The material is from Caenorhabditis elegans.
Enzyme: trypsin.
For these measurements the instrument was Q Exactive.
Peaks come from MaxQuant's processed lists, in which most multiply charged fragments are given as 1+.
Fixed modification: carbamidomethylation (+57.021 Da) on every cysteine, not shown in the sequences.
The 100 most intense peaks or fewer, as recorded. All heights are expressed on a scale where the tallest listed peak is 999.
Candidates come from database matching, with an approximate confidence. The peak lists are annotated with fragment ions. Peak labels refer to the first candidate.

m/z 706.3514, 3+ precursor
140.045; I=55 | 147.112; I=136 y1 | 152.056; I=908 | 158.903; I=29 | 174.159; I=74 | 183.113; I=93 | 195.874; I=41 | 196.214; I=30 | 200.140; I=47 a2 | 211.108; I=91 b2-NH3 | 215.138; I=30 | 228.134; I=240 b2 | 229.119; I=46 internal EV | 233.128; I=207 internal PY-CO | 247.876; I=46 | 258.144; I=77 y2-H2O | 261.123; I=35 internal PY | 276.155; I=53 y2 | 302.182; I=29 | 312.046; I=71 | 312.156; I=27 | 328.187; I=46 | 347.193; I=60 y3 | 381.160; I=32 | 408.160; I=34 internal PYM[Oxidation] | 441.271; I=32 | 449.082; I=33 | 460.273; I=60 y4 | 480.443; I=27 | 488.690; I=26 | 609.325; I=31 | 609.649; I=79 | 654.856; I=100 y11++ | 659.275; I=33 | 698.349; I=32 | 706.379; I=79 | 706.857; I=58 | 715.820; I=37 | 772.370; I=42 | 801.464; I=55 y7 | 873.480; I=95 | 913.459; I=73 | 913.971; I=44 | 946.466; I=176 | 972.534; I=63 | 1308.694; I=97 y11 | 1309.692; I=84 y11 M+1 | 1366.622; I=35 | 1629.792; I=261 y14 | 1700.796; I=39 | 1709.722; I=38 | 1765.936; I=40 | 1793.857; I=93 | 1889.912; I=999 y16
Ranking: {"INPYM[Oxidation]SSPCHIEVILAEK": 0.90}
Modifications: oxidation on M5
Formula: C93H149N23O29S2
Monoisotopic mass: 2116.0333 Da
Explained intensity: 50%
Backbone bonds with an ion: 8 of 17
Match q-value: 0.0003
Protein: Large ribosomal subunit protein uL22 (rpl-17, Q9BL19)
Protein positions: 138-155
Organism: Caenorhabditis elegans
Measured neutral mass: 2116.032 Da
Order not fixed by the main ion series: I1-N2, P3-Y4, M5-S7, P8-I11, E12-I14